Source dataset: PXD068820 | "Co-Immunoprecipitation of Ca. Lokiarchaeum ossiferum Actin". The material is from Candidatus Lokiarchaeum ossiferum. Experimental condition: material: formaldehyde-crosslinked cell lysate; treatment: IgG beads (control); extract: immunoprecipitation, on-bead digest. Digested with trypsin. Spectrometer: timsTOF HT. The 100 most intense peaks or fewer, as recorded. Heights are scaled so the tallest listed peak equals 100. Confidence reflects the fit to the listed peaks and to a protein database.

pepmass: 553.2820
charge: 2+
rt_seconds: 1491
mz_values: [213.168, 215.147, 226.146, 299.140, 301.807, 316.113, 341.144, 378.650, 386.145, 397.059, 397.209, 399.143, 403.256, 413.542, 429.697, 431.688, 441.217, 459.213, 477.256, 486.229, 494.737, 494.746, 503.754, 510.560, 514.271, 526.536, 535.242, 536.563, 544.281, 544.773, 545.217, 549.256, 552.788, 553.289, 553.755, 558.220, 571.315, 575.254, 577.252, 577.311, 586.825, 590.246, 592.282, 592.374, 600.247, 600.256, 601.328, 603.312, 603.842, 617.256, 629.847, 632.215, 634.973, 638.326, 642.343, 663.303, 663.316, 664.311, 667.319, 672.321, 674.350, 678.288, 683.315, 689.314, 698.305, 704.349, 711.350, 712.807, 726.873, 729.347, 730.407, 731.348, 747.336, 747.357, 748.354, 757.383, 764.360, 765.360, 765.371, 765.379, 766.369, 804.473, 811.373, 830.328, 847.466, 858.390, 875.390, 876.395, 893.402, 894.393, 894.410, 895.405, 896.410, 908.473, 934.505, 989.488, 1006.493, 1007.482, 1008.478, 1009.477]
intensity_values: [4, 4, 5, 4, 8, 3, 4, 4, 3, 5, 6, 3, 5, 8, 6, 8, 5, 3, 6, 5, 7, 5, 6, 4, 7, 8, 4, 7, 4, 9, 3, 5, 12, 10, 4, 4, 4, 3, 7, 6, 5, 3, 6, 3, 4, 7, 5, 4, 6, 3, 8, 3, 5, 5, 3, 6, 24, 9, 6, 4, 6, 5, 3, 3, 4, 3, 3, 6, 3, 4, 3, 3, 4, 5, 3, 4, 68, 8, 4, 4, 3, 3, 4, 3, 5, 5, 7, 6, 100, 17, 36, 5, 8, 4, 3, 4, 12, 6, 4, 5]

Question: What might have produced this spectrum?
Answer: VLETADQAMK
Match confidence: confident, 99%

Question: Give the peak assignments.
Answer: 477.256: y4; 592.282: y5; 663.316: y6; 764.360: y7; 893.402: y8; 1006.493: y9; 503.754: y9^2; 757.383: b7; 575.254: y5-NH3; 747.336: y7-NH3; 875.390: y8-H2O; 989.488: y9-NH3; 494.746: y9-H2O^2; 811.373: b8-NH3; 544.281: prec-H2O^2; 544.773: prec-NH3^2; 553.289: prec^2; 765.360: y7 iso1; 766.369: y7 iso2; 876.395: y8-H2O iso1; 894.410: y8 iso1

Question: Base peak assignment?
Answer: What appears at m/z 893.402 is y8, namely the last 8 residues (ETADQAMK), charge 1+.

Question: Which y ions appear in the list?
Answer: y4, y5, y6, y7, y8 and y9.